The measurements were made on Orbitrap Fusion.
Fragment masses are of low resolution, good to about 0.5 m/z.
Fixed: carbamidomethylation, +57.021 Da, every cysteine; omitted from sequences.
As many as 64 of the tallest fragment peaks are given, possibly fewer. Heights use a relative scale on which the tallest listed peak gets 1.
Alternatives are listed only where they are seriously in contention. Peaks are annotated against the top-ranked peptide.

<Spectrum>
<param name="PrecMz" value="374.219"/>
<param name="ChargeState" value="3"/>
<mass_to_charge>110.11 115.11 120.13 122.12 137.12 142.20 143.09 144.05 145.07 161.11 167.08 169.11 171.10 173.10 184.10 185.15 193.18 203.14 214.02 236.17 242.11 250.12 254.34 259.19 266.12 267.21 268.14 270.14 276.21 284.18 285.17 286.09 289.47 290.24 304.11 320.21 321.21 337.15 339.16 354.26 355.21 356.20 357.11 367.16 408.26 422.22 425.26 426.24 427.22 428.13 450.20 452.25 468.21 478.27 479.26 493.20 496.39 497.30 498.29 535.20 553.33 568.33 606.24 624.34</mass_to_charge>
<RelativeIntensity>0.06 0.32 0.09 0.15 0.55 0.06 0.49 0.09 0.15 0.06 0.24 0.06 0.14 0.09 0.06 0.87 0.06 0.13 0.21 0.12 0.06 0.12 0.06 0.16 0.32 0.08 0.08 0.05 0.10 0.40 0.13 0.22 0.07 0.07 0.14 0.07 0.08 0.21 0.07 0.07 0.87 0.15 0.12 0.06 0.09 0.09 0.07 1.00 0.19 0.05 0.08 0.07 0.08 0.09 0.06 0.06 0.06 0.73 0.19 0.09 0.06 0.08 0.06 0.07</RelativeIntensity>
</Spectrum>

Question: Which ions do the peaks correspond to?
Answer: 185.15 = y(1) +R[+10.0083] | 284.18 = y(2) +V | 355.21 = y(3) +A | 426.24 = y(4) +A | 497.30 = y(5) +A | 568.33 = y(6) +A | 250.12 = b(2) +LK[+8.0142] | 452.25 = b(4) +SD | 553.33 = b(5) +T | 624.34 = b(6) +A | 167.08 = y(1)-H2O | 266.12 = y(2)-H2O | 408.26 = y(4)-H2O | 320.21 = b(3)-NH3 | 337.15 = b(3) or y(3)-H2O | 356.20 = y(3) isotope | 427.22 = y(4) isotope | 498.29 = y(5) isotope

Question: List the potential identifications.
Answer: LK[+8.0142]SDTAAAAVR[+10.0083], probability 0.99

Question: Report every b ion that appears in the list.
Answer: b2, b4, b5 and b6.

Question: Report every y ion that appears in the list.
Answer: y1, y2, y3, y4, y5 and y6.